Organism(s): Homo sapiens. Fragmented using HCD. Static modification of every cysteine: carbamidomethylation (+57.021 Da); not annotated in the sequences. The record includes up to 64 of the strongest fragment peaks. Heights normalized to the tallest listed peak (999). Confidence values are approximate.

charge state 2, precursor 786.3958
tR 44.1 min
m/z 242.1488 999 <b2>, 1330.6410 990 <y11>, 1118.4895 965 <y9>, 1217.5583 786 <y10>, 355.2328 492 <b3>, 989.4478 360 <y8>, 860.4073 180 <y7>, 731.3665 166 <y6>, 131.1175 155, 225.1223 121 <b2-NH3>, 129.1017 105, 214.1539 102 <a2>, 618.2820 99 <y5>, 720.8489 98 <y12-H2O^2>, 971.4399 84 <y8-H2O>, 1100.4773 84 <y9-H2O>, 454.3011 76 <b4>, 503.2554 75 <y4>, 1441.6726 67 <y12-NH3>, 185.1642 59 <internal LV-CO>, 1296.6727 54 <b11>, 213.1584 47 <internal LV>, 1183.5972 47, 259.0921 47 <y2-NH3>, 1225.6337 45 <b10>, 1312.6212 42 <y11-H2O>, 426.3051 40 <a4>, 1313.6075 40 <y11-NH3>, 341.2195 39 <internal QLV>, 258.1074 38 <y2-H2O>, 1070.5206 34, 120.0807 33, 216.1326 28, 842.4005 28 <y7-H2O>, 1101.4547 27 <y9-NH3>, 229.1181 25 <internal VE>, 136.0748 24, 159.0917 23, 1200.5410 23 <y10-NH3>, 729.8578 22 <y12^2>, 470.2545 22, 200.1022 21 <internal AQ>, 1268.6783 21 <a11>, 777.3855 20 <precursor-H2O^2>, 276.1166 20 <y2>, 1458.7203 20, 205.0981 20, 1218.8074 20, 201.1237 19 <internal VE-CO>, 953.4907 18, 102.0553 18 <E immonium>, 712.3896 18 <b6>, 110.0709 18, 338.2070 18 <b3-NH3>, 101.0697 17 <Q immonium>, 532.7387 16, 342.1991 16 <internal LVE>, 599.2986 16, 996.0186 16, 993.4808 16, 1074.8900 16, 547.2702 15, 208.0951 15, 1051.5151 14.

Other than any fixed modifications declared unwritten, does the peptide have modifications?
No reportable modification.

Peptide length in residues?
It contains 13 residues.

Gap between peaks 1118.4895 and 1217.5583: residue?
Delta = 99.0688; match: valine (V) (residue mass 99.0684).

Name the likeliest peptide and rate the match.
IQLVEEELDRAQE
Assignment confidence: 0.99